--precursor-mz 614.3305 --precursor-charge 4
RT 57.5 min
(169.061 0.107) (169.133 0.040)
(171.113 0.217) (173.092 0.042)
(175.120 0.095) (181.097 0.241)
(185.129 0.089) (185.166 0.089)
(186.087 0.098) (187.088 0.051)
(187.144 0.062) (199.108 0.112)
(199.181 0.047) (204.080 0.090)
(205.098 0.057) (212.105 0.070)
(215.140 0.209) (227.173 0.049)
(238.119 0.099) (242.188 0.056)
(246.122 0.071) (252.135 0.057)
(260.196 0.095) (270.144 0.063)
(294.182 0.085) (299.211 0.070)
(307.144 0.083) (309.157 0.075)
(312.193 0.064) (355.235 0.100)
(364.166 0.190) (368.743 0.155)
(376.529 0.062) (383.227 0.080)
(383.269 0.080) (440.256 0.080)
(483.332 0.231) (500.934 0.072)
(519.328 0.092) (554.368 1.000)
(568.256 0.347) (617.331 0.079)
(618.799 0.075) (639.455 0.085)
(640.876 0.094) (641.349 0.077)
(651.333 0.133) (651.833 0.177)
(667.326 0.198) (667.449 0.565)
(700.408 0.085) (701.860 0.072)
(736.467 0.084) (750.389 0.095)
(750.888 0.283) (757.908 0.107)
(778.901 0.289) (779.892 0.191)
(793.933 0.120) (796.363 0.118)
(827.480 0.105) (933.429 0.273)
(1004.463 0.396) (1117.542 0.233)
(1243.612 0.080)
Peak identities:
y2 +C[Carbamidomethyl]K	307.14
y3 +G	364.17
y5 +GF	568.26
y6 +V	667.33
y7 +E	796.36
y8 +H	933.43
y9 +A	1004.46
y10 +L	1117.54
y12 2+ +AL	651.33
y13 2+ +T	701.86
y14 2+ +P	750.39
y15 2+ +G	778.90
b3 +KGL	299.21
b5 +IA	483.33
b6 +A	554.37
b7 +I	667.45
b8 +C[Carbamidomethyl]	827.48
a7	639.46
internal GL	171.11
internal TA	173.09
internal PT-H2O	181.10
internal IA	185.13
internal PT	199.11
internal GF	205.10
internal PTA-H2O	252.14
internal PTA	270.14
internal GLIA	355.24
internal PTAL	383.23
y12 2+ M+1	651.83
Candidate peptides:
#1 KGLIAAIC[Carbamidomethyl]AGPTALLAHEVGFGC[Carbamidomethyl]K	confident, 99%
Error: +0.2 ppm; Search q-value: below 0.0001; Protein: Parkinson disease protein 7 homolog (Park7, Q99LX0); Organism: Mus musculus; Precursor neutral mass: 2453.293 Da; Order taken from the database: K1-L3, I4-A5, A13-L14, G20-F21, C23-K24

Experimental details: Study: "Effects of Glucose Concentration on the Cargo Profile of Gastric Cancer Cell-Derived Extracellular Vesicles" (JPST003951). The biological source of the sample is Mus musculus. Conditions of this sample: strain: GAN-KP gastric cancer cells; material: extracellular vesicles from conditioned medium. The proteins underwent trypsin digestion. Mass spectrometer: Q Exactive.